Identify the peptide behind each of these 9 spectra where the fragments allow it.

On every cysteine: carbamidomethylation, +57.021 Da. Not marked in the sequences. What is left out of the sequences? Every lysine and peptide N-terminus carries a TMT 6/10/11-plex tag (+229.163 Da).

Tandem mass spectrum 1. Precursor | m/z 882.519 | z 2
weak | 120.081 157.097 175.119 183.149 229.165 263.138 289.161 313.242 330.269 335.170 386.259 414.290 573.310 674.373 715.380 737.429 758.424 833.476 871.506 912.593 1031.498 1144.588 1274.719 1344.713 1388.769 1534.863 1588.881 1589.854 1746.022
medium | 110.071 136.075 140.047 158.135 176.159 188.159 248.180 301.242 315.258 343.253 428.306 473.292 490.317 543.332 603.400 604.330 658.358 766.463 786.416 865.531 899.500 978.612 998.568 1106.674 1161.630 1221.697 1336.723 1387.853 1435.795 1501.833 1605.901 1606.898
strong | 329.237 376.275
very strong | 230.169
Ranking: unknown

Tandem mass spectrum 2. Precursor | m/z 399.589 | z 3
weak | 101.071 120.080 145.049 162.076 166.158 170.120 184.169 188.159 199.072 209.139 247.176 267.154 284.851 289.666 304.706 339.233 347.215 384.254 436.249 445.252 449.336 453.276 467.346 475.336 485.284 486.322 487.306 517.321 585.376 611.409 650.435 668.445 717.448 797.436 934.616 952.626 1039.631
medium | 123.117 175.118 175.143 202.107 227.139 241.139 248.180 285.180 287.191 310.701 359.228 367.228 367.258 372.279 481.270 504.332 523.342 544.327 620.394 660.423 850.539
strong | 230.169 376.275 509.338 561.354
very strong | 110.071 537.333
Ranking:
1. GIHVGQK (0.85)
Mods: only the fixed ones
Cleavages seen: 5 of 6
Marked peaks: 110.071 [imm H]; 537.333 [b3]; 561.354 [y3]; 509.338 [a3]; 230.169 [whole tag]; 376.275 [y1]; 372.279 [a2]; 287.191 [b1]; 504.332 [y2]; 660.423 [y4]; 544.327 [y3-NH3]; 487.306 [y2-NH3]; 486.322 [y2-H2O]; 101.071 [imm Q]; 347.215 [b5^2+]

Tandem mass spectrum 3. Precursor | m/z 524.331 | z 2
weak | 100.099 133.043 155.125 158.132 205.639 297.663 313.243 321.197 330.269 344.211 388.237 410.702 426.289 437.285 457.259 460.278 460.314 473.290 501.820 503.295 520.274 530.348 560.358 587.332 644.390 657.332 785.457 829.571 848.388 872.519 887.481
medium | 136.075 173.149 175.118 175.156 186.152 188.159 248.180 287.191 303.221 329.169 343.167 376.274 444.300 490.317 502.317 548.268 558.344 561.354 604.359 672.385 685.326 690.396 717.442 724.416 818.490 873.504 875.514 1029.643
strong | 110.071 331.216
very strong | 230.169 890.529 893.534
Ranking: no peptide assigned

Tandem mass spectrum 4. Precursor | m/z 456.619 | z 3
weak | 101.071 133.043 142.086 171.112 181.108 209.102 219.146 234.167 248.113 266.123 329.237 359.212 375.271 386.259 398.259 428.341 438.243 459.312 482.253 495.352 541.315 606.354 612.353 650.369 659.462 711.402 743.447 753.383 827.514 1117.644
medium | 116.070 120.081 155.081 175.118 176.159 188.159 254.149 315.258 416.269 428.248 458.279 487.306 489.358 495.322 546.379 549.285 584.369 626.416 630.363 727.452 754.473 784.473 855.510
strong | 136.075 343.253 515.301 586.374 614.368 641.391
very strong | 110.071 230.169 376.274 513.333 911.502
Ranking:
1. ELAAIQHK (0.70)
Marked peaks: 513.333 [y2]; 110.071 [imm H]; 230.169 [whole tag]; 376.274 [y1]; 614.368 [b4]; 641.391 [y3]; 586.374 [a4]; 754.473 [y4]; 727.452 [b5]; 855.510 [b6]; 495.322 [y2-H2O]; 827.514 [a6]; 359.212 [b1]; 101.071 [imm Q]

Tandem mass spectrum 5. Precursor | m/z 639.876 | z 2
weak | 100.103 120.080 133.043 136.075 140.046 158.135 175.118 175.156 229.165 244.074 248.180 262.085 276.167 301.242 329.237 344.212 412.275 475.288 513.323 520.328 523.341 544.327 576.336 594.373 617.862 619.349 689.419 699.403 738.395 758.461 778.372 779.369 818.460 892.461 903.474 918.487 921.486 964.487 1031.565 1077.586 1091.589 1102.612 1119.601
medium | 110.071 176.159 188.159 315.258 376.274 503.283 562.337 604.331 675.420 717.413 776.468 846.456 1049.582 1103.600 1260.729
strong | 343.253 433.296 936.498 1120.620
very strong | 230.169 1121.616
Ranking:
1. ICTLEGK (0.95)
Mods: only the fixed ones
Cleavages seen: 6 of 6
Marked peaks: 230.169 [whole tag]; 433.296 [y2]; 936.498 [y6]; 343.253 [b1]; 315.258 [a1]; 562.337 [y3]; 846.456 [b5]; 376.274 [y1]; 604.331 [b3]; 776.468 [y5]; 675.420 [y4]; 503.283 [b2]; 717.413 [b4]; 576.336 [a3]; 689.419 [a4]; 903.474 [b6]; 475.288 [a2]; 818.460 [a5]; 133.043 [imm C(cam)]; 544.327 [y3-H2O]; 918.487 [y6-H2O]; 699.403 [b4-H2O]; 758.461 [y5-H2O]

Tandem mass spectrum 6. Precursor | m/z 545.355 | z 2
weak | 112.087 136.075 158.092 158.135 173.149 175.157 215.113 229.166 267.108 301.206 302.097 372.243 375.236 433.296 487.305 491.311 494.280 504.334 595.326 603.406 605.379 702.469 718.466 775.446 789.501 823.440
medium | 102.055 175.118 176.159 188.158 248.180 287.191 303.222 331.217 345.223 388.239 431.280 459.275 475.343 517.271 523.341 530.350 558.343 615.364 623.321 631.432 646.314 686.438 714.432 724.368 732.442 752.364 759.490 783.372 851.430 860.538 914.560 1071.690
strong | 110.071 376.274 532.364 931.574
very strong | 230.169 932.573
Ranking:
1. TGAVGVK (0.95)
Mods: only the fixed ones
Cleavages seen: 6 of 6
Marked peaks: 230.169 [whole tag]; 376.274 [y1]; 532.364 [y3]; 459.275 [b3]; 558.343 [b4]; 759.490 [y6]; 331.217 [b1]; 615.364 [b5]; 714.432 [b6]; 631.432 [y4]; 431.280 [a3]; 388.239 [b2]; 303.222 [a1]; 530.350 [a4]; 686.438 [a6]; 475.343 [y2]; 702.469 [y5]

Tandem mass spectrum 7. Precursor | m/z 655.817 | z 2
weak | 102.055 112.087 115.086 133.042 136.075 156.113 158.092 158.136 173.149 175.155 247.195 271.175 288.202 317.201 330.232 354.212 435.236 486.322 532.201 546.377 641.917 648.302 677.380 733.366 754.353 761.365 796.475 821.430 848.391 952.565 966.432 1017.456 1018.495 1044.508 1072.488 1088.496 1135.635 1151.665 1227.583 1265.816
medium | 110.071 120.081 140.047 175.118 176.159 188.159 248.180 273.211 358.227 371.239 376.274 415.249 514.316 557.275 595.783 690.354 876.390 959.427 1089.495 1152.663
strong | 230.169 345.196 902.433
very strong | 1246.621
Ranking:
1. DPDGFDM(+15.99)IR (0.80)
Marked peaks: 230.169 [whole tag]; 345.196 [b1]; 902.433 [y8-CH4SO]; 175.118 [y1]; 876.390 [b6]; 371.239 [y3-CH4SO]; 690.354 [y6-CH4SO]; 557.275 [b3]; 120.081 [imm F]; 959.427 [b7-CH4SO]; 158.092 [y1-NH3]; 733.366 [a5]; 966.432 [y8]; 848.391 [a6]; 288.202 [y2]; 761.365 [b5]; 271.175 [y2-NH3]; 435.236 [y3]; 754.353 [y6]; 112.087 [imm R-NH3]; 317.201 [a1]; 532.201 [internal PDGFD]

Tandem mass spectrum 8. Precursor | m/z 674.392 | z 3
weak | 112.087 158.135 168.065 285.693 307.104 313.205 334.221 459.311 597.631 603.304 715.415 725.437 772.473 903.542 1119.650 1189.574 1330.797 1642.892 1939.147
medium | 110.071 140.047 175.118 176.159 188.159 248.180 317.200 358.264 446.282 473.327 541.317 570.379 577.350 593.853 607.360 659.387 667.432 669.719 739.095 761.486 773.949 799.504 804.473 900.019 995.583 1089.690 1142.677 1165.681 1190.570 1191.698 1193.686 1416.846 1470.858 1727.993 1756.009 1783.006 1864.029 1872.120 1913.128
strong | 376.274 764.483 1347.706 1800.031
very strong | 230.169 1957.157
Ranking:
1. M(+15.99)VEIANRPTPPPPK (0.80)
Marked peaks: 230.169 [whole tag]; 764.483 [y5]; 376.274 [y1]; 358.264 [y1-H2O]; 570.379 [y3]; 473.327 [y2]; 667.432 [y4]; 995.583 [b7-CH4SO]; 541.317 [b3-CH4SO]; 1416.846 [y11]; 1193.686 [b9-CH4SO]; 112.087 [imm R-NH3]; 725.437 [b5-CH4SO]; 285.693 [y3^2+]; 334.221 [y4^2+]

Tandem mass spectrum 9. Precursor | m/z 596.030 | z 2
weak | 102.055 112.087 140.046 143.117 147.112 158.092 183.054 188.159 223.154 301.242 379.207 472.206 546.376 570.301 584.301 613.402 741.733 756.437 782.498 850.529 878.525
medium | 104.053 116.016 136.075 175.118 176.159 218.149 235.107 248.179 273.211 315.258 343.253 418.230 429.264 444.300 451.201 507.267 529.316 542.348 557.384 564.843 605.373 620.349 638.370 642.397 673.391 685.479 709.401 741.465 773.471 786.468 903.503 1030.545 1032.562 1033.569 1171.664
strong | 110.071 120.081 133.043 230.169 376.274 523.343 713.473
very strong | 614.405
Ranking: no reliable match

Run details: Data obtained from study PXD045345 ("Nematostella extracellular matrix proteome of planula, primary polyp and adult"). Taxon: Nematostella vectensis. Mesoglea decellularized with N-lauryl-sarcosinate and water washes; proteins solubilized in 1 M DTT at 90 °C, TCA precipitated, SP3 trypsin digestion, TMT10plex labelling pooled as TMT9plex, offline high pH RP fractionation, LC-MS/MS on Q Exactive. Digestion of the proteins employed trypsin. Instrument = Q Exactive.